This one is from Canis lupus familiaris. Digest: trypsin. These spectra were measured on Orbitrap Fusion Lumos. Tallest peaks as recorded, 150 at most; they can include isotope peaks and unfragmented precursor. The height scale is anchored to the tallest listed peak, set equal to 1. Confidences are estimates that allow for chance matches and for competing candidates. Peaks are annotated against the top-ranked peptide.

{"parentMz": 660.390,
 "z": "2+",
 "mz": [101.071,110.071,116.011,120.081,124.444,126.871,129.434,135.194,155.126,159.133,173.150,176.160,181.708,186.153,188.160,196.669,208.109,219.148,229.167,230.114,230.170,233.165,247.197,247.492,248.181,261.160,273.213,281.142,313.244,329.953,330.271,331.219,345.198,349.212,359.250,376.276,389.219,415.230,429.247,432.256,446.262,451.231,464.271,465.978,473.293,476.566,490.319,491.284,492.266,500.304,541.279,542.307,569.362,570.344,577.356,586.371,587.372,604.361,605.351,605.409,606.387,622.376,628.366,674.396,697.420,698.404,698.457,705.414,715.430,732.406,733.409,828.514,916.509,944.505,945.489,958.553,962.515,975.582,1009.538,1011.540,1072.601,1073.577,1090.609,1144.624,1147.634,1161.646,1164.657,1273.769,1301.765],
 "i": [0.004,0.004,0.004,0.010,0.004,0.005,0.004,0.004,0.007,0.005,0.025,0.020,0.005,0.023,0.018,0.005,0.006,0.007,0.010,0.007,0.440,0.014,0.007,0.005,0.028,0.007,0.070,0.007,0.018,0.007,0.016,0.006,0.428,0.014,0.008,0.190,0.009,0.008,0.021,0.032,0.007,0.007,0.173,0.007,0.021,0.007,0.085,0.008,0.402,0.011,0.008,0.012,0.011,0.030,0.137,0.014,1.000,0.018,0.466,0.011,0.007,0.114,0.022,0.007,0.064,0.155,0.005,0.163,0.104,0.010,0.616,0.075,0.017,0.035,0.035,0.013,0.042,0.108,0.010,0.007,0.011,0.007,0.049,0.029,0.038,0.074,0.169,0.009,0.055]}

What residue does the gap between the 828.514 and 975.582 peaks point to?
The residue matching the gap of 147.068 is phenylalanine (F), residue mass 147.068.

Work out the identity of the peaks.
376.276 is y1 | 490.319 is y2 | 587.372 is y3 | 715.430 is y4 | 828.514 is y5 | 975.582 is y6 | 345.198 is b1 | 492.266 is b2 | 605.351 is b3 | 733.409 is b4 | 944.505 is b6 | 359.250 is y1-17 | 473.293 is y2-17 | 569.362 is y3-18 | 570.344 is y3-17 | 697.420 is y4-18 | 698.404 is y4-17 | 958.553 is y6-17 | 464.271 is a2 | 577.356 is a3 | 705.414 is a4 | 916.509 is a6 | 233.165 is internal-FL-28 | 261.160 is internal-FL | 389.219 is internal-FLQ | 101.071 is imm Q | 120.081 is imm F | 230.170 is tag ion

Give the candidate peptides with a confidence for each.
[+229.1629]-DFLQPNK[+229.1629] (prob. 99%)

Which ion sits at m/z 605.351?
m/z 605.351 is identified as b3, representing the first 3 residues (DFL), charge 1+.

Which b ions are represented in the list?
b1, b2, b3, b4 and b6.

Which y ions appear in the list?
y1, y2, y3, y4, y5 and y6.